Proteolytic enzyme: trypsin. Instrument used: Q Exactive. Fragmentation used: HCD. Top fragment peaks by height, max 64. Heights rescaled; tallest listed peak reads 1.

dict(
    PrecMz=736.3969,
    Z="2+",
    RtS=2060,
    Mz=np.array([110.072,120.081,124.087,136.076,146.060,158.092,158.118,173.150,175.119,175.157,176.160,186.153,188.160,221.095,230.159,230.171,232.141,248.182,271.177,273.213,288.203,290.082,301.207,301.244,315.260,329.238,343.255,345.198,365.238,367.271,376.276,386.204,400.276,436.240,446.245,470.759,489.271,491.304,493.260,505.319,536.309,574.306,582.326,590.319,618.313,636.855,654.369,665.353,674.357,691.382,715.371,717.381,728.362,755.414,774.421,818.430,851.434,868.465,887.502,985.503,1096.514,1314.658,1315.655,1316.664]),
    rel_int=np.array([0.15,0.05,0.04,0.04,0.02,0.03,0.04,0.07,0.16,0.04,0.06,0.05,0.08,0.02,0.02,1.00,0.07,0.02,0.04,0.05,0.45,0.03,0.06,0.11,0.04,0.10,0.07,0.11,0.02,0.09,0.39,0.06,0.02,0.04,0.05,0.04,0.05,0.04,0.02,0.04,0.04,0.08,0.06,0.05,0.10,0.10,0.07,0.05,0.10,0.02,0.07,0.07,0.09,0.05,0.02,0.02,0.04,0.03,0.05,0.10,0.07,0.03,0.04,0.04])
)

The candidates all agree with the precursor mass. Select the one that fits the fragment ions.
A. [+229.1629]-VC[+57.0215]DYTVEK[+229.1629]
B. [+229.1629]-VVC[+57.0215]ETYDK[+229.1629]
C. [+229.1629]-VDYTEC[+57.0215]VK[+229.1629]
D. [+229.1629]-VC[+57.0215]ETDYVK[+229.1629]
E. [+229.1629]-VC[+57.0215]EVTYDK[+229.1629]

Choice E, [+229.1629]-VC[+57.0215]EVTYDK[+229.1629]. The number of matched b and y ions is 5 for A, 8 for B, 3 for C, 5 for D and 10 for E.

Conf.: 0.99
Annotation:
ion	m/z
tag ion	230.171
y1	376.276
a1	301.244
b3	618.313
b1	329.238
y3	654.369
b7	1096.514
b4	717.381
b2	489.271
a3	590.319
y4	755.414
y2	491.304
Imm-Y	136.076
b5	818.430